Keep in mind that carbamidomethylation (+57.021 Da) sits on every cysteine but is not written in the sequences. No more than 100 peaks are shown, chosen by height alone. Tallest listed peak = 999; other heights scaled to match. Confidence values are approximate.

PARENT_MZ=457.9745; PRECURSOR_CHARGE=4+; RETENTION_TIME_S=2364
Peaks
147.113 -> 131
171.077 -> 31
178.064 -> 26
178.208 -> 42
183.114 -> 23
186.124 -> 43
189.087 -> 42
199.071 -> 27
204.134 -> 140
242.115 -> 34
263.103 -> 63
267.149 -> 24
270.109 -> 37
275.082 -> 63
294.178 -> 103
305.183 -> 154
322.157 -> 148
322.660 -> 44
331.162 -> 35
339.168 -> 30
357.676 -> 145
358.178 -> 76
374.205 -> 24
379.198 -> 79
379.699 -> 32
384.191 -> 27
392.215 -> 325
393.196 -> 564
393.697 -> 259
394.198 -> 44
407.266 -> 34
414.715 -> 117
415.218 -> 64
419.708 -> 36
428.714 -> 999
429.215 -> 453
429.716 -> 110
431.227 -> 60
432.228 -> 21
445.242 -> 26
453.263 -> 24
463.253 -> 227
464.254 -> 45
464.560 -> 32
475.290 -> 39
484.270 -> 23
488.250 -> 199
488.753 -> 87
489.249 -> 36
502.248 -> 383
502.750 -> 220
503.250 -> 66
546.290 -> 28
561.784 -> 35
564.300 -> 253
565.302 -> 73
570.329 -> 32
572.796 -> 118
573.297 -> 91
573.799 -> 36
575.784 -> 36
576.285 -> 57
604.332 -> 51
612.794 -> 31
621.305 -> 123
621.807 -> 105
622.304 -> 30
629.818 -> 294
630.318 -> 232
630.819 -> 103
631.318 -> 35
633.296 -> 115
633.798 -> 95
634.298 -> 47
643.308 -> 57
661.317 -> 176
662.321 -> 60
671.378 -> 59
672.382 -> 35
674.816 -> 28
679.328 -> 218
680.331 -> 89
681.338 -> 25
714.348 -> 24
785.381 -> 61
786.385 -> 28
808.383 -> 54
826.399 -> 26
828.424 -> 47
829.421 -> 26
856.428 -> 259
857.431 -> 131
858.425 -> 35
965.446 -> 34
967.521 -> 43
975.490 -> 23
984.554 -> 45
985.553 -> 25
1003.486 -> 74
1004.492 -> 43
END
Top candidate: HRHPDAAAFFDTASTGK
Match confidence: 0.99
Molecular formula: C80H117N25O25
Calculated monoisotopic mass: 1827.8652 Da
Order not fixed by the main ion series: H1-H3, P4-D5
Fragment ions:
- b8^2+, 428.714
- b7^2+, 393.196
- b8^2+ isotope, 429.215
- b9^2+, 502.248
- y4, 392.215
- b7^2+ isotope, 393.697
- y6, 564.300
- y5, 463.253
- b9^2+ isotope, 502.750
- y7, 679.328
- y7-H2O, 661.317
- y3, 305.183
- b5^2+, 322.157
- b6^2+, 357.676
- y2, 204.134
- y1, 147.113
- b11^2+, 633.296
- b8^2+ 2nd isotope, 429.716
- b11^2+ isotope, 633.798
- y7 isotope, 680.331
- b6^2+ isotope, 358.178
- b9, 1003.486
- y6 isotope, 565.302
- b9^2+ 2nd isotope, 503.250
- int. FD, 263.103
- b7, 785.381
- y7-H2O isotope, 662.321
- b3, 431.227
- b5, 643.308
- y8-H2O, 808.383
- b11^2+ 2nd isotope, 634.298
- y5 isotope, 464.254
- b7^2+ 2nd isotope, 394.198
- b5^2+ isotope, 322.660
- y2-H2O, 186.124
- b9 isotope, 1004.492
- int. ST, 189.087
- b10^2+, 575.784
- b8-H2O^2+, 419.708
- y7-H2O^2+, 331.162
- int. ST-H2O, 171.077
- b7 isotope, 786.385
- y6-H2O, 546.290
- b12-H2O^2+, 674.816
- b10^3+, 384.191
- y5-H2O, 445.242
- y8, 826.399
- y7 2nd isotope, 681.338
- y4-H2O, 374.205
- b6, 714.348
- a9, 975.490
- b3 isotope, 432.228
Further peaks fit a co-eluting peptide: INCQGKTYLFK/3 at m/z 457.91, with y3 407.266, y4 570.329, y5 671.378, y8 984.554

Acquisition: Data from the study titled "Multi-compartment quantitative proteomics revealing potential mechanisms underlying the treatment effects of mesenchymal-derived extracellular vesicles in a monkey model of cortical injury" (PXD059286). Organism of origin: Macaca mulatta. Conditions of this sample: material: depleted plasma; health: cortical injury of primary motor cortex; time: 14 days after injury (before second infusion). Cleavage enzyme: trypsin. Instrument used: Orbitrap Fusion Lumos. Fragmentation used: HCD.